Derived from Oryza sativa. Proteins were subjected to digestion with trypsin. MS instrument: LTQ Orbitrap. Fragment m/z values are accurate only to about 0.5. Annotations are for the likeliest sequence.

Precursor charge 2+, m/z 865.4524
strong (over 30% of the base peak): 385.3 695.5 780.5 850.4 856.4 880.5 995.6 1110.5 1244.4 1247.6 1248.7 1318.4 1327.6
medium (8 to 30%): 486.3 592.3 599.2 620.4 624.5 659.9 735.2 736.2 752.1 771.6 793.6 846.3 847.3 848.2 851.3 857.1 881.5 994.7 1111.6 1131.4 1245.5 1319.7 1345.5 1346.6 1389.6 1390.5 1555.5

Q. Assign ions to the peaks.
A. y3 = 385.3, y4 = 486.3, y5 = 599.2, y7 = 793.6, y8 = 880.5, y9 = 995.6, y10 = 1110.5, y11 = 1247.6, y11++ = 624.5, y12 = 1318.4, y12++ = 659.9, y13 = 1389.6, y13++ = 695.5, y14++ = 752.1, y15++ = 780.5, b7 = 620.4, b8 = 735.2, b9 = 850.4, b12 = 1131.4, b13 = 1244.4, b14 = 1345.5, b16 = 1555.5, b14-H2O = 1327.6, a7 = 592.3, precursor-H2O++ = 856.4, b9 isotope = 851.3, y8 isotope = 881.5, y10 isotope = 1111.6, b13 isotope = 1245.5, y11 isotope = 1248.7, b14 isotope = 1346.6, y13 isotope = 1390.5

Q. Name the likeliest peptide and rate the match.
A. AVGLAAHDDSGHLTPIR, 0.99

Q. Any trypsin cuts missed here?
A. The peptide contains none.

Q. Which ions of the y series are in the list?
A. y3, y4, y5, y7, y8, y9, y10, y11, y12, y13, y14 and y15.

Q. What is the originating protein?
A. Cinnamyl alcohol dehydrogenase 7 (CAD7, Q0JA75), residues 23 to 39.

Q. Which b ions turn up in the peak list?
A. b7, b8, b9, b12, b13, b14 and b16.